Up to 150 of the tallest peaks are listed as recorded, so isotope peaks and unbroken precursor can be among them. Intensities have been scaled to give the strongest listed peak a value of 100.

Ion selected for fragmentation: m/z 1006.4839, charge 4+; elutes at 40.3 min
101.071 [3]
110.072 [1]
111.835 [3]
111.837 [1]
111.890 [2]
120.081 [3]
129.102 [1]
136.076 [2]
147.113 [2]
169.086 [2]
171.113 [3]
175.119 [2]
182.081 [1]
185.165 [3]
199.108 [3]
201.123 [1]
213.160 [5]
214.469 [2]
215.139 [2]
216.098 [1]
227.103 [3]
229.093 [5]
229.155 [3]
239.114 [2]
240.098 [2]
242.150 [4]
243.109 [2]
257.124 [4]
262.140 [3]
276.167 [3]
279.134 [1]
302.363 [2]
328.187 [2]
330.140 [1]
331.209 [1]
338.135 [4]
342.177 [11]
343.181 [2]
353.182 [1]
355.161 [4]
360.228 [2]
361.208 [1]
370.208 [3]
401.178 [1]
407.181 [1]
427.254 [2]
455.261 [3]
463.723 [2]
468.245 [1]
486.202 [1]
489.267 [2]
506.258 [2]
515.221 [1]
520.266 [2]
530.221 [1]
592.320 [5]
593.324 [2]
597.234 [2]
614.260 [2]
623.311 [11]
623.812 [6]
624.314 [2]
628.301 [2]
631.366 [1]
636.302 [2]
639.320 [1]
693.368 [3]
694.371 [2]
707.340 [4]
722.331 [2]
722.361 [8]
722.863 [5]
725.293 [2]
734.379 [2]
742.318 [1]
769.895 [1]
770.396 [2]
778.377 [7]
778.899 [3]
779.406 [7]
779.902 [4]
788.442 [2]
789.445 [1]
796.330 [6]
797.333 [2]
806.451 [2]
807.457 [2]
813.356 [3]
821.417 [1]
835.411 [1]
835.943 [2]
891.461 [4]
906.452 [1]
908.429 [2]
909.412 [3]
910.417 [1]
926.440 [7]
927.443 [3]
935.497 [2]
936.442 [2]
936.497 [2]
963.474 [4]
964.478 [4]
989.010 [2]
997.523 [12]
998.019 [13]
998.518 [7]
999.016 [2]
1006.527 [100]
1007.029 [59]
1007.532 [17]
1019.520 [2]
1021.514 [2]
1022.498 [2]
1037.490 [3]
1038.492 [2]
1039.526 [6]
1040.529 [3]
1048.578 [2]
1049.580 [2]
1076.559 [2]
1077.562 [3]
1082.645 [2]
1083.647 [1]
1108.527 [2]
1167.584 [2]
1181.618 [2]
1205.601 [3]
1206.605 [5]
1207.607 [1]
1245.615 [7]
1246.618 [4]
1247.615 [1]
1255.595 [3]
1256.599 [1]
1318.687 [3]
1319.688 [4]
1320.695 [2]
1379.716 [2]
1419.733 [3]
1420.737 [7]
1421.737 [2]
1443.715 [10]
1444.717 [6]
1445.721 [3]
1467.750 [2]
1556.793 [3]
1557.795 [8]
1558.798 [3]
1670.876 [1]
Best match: QPEMQQALIQQLQNSQGQSNQAEPTPEQIAAM[Oxidation]QVDK - 0.90
Mods: oxidation on M32
Molecular formula: C166H272N50O62S2
Mass error: -1.1 ppm
Intensity explained: 27%
Cleavages seen: 19 of 35
Peak annotations: y1 = 147.113, y2 = 262.140, y3 = 361.208, y4 = 489.267, y5 = 636.302, y6 = 707.340, y7 = 778.377, y8 = 891.461, y9 = 1019.520, y11 = 1245.615, y11^2+ = 623.311, y13 = 1443.715, y13^2+ = 722.361, b3 = 355.161, b4 = 486.202, b5 = 614.260, b6 = 742.318, b7 = 813.356, b8 = 926.440, b9 = 1039.526, b10 = 1167.584, y1-H2O = 129.102, y11-CH4SO = 1181.618, y13-CH4SO = 1379.716, b3-NH3 = 338.135, b5-NH3 = 597.234, b6-NH3 = 725.293, b7-NH3 = 796.330, b8-H2O = 908.429, b8-NH3 = 909.412, b9-H2O = 1021.514, b9-NH3 = 1022.498, a1 = 101.071, internal-QNS = 330.140, internal-IQQ = 370.208, internal-SQGQ = 401.178, internal-PEQI = 468.245, y11^2+ 13C = 623.812, y11^2+ 13C2 = 624.314, y13^2+ 13C = 722.863, b7-NH3 13C = 797.333, b8-NH3 13C = 910.417, b8 13C = 927.443, b9 13C = 1040.529, y11 13C = 1246.618, y11 13C2 = 1247.615, y13 13C = 1444.717, y13 13C2 = 1445.721

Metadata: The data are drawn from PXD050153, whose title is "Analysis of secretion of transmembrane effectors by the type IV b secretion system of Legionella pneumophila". Sample species: Legionella pneumophila. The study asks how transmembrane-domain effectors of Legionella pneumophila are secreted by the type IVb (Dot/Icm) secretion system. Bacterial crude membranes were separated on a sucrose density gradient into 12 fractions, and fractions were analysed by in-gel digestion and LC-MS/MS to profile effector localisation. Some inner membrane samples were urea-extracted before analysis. The sample was digested using trypsin. Spectra were recorded on Q Exactive using HCD fragmentation.